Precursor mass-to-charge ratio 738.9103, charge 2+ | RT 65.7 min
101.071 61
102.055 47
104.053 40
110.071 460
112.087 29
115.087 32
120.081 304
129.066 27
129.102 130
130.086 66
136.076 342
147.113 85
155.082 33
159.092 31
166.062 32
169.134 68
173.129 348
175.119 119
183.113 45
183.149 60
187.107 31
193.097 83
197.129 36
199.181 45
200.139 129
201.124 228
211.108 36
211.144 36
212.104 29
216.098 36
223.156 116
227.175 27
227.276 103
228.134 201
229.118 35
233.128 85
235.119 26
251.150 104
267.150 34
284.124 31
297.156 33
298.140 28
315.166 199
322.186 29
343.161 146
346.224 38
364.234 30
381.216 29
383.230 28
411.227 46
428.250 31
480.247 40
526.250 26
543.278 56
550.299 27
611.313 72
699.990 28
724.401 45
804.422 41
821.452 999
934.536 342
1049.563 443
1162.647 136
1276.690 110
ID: SLNLDLPLSTTFR
ID confidence: 0.99
PTMs: none
Elemental formula: C66H109N17O21
Calculated monoisotopic mass: 1475.7984 Da
Precursor mass error: +5.2 ppm
Backbone bonds with an ion: 9 of 12
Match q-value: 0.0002
Peak annotations: 112.087 = imm(R-NH3) | 120.081 = imm(F) | 173.129 = a2 | 175.119 = y1 | 183.113 = b2-H2O | 183.149 = internal-LP-CO | 200.139 = internal-LN-CO | 201.124 = b2 | 211.144 = internal-LP | 228.134 = internal-LN | 229.118 = internal-LD | 297.156 = b3-H2O | 298.140 = b3-NH3 | 315.166 = b3 | 322.186 = y2 | 343.161 = internal-NLD | 411.227 = y7 2+ | 428.250 = b4 | 526.250 = b5-NH3 | 543.278 = b5 | 611.313 = y5 | 724.401 = y6 | 804.422 = y7-NH3 | 821.452 = y7 | 934.536 = y8 | 1049.563 = y9 | 1162.647 = y10 | 1276.690 = y11

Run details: The peptides come from proteins digested with trypsin. The peptide ions were fragmented by HCD.